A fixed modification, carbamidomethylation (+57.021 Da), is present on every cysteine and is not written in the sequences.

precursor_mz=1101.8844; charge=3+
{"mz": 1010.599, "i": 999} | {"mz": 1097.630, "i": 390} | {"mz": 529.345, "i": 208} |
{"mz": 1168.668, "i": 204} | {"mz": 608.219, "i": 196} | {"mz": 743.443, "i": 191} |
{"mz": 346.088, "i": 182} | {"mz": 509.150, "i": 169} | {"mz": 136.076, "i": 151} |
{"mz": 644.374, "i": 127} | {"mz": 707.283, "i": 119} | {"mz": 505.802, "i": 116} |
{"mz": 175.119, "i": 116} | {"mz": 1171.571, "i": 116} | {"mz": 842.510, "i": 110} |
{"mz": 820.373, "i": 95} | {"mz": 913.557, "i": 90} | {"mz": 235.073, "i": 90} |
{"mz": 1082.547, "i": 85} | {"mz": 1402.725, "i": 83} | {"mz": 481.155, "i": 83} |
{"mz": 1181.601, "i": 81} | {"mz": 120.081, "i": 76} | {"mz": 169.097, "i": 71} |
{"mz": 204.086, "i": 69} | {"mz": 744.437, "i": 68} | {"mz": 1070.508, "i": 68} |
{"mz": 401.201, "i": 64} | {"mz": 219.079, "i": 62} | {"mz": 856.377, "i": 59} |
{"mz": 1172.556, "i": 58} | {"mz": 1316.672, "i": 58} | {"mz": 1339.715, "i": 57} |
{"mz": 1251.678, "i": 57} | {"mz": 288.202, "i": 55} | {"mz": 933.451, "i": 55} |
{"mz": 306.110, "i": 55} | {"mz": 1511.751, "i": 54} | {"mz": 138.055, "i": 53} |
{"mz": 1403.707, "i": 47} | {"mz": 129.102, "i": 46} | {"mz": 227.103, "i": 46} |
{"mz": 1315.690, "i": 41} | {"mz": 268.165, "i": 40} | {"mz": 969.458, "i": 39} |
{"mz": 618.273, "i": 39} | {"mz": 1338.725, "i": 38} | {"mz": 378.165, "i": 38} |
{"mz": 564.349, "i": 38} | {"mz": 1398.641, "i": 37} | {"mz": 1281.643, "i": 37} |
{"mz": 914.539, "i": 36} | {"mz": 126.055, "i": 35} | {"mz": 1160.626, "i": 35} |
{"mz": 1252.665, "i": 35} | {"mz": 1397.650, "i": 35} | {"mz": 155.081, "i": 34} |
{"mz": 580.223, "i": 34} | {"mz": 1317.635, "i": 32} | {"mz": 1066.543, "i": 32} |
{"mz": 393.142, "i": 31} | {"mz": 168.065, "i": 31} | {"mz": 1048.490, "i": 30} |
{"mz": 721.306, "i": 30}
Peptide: DDDYVVLIHTPELYDLSM[+15.9949]ASPAVVDQLLR
ID confidence: almost certain, 99%
PTMs: oxidation on M18
Monoisotopic mass: 3302.6381 Da
Mass error: -2.0 ppm
Bonds covered: 21 of 28
Protein: UspA domain-containing protein (DPMN_118414, A0A9D4JLW2)
Order not fixed by the main ion series: P11-E12, L13-L16, Q26-L27
Identified fragments:
{"mz": 1010.599, "i": 999} [y9] | {"mz": 1097.630, "i": 390} [y10] | {"mz": 529.345, "i": 208} [y4] |
{"mz": 1168.668, "i": 204} [y11] | {"mz": 608.219, "i": 196} [b5] | {"mz": 743.443, "i": 191} [y6] |
{"mz": 346.088, "i": 182} [b3] | {"mz": 509.150, "i": 169} [b4] | {"mz": 136.076, "i": 151} [immonium Y] |
{"mz": 644.374, "i": 127} [y5] | {"mz": 707.283, "i": 119} [b6] | {"mz": 505.802, "i": 116} [y9^2+] |
{"mz": 175.119, "i": 116} [y1] | {"mz": 1171.571, "i": 116} [b10] | {"mz": 842.510, "i": 110} [y7] |
{"mz": 820.373, "i": 95} [b7] | {"mz": 913.557, "i": 90} [y8] | {"mz": 235.073, "i": 90} [internal-SM[+15.9949]] |
{"mz": 1082.547, "i": 85} [none] | {"mz": 1402.725, "i": 83} [y13] | {"mz": 481.155, "i": 83} [a4] |
{"mz": 1181.601, "i": 81} [none] | {"mz": 120.081, "i": 76} [none] | {"mz": 169.097, "i": 71} [internal-PA] |
{"mz": 204.086, "i": 69} [none] | {"mz": 744.437, "i": 68} [none] | {"mz": 1070.508, "i": 68} [b9] |
{"mz": 401.201, "i": 64} [none] | {"mz": 219.079, "i": 62} [internal-M[+15.9949]A] | {"mz": 856.377, "i": 59} [none] |
{"mz": 1172.556, "i": 58} [none] | {"mz": 1316.672, "i": 58} [none] | {"mz": 1339.715, "i": 57} [y24-H2O^2+] |
{"mz": 1251.678, "i": 57} [none] | {"mz": 288.202, "i": 55} [y2] | {"mz": 933.451, "i": 55} [b8] |
{"mz": 306.110, "i": 55} [internal-SM[+15.9949]A] | {"mz": 1511.751, "i": 54} [none] | {"mz": 138.055, "i": 53} [none] |
{"mz": 1403.707, "i": 47} [none] | {"mz": 129.102, "i": 46} [none] | {"mz": 227.103, "i": 46} [internal-PE] |
{"mz": 1315.690, "i": 41} [y12] | {"mz": 268.165, "i": 40} [internal-PAV] | {"mz": 969.458, "i": 39} [none] |
{"mz": 618.273, "i": 39} [internal-PELYD] | {"mz": 1338.725, "i": 38} [none] | {"mz": 378.165, "i": 38} [internal-DYV] |
{"mz": 564.349, "i": 38} [none] | {"mz": 1398.641, "i": 37} [none] | {"mz": 1281.643, "i": 37} [none] |
{"mz": 914.539, "i": 36} [none] | {"mz": 126.055, "i": 35} [none] | {"mz": 1160.626, "i": 35} [none] |
{"mz": 1252.665, "i": 35} [none] | {"mz": 1397.650, "i": 35} [b12] | {"mz": 155.081, "i": 34} [none] |
{"mz": 580.223, "i": 34} [a5] | {"mz": 1317.635, "i": 32} [none] | {"mz": 1066.543, "i": 32} [none] |
{"mz": 393.142, "i": 31} [internal-SM[+15.9949]AS] | {"mz": 168.065, "i": 31} [none] | {"mz": 1048.490, "i": 30} [none] |
{"mz": 721.306, "i": 30} [none]

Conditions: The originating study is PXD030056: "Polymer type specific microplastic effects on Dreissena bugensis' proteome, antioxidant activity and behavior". The sample was sourced from Dreissena rostriformis bugensis. Sample conditions: material: digestive gland. The protease used was trypsin. The data come from Q Exactive HF-X.